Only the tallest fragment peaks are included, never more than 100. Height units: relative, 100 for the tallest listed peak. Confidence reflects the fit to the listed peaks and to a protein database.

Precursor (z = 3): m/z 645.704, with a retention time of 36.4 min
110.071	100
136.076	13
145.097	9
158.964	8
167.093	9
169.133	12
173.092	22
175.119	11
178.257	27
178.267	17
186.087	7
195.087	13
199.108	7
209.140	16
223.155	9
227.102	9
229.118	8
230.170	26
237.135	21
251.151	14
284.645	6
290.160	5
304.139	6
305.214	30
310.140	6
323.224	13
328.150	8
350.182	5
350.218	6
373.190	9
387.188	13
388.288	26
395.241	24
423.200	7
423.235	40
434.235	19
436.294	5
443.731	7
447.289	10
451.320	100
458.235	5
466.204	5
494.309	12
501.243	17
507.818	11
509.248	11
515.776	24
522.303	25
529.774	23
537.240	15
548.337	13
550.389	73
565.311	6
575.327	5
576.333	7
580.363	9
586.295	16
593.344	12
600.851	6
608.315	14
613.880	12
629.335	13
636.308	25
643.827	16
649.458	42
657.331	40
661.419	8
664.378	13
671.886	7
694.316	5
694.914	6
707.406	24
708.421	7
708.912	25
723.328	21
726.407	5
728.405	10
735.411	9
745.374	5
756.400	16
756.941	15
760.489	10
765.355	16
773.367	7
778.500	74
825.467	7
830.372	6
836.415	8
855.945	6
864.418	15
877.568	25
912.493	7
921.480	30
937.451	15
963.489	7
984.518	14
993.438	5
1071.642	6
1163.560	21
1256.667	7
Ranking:
1. TALHVAAAEGHVEVVK(tmtpro), very high, 99%
Modified residues: a TMTpro tag on K16; Bond coverage: 14 of 15; Protein: Glutaminase kidney isoform, mitochondrial (Gls, D3Z7P3); Protein's organism: Mus musculus; Measured neutral mass: 1934.090 Da
Ion assignments:
mz,ion
451.320,y_1
550.389,y_2
649.458,y_3
778.500,y_4
877.568,y_5
507.818,y_6^2+
1071.642,y_7
600.851,y_8^2+
671.886,y_10^2+
707.406,y_11^2+
756.941,y_12^2+
825.467,y_13^2+
173.092,b_2
423.235,b_4
522.303,b_5
593.344,b_6
664.378,b_7
735.411,b_8
921.480,b_10
529.774,b_11^2+
643.827,b_13^2+
760.489,y_4-H2O
575.327,b_6-H2O
145.097,a_2
395.241,a_4
494.309,a_5
167.093,internal GH-CO
195.087,internal GH
209.140,internal HV-CO
223.155,internal LH-CO
229.118,internal VE
237.135,internal HV
251.151,internal LH
350.218,internal LHV
423.200,internal EGHV
110.071,immonium H
305.214,intact tag

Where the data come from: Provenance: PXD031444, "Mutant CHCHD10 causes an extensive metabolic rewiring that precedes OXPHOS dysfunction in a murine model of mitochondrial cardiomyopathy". The sample under study is from Mus musculus. Conditions of this sample: material: heart. The peptides result from digestion with trypsin. Fragmentation by HCD; spectra measured on Orbitrap Fusion Lumos.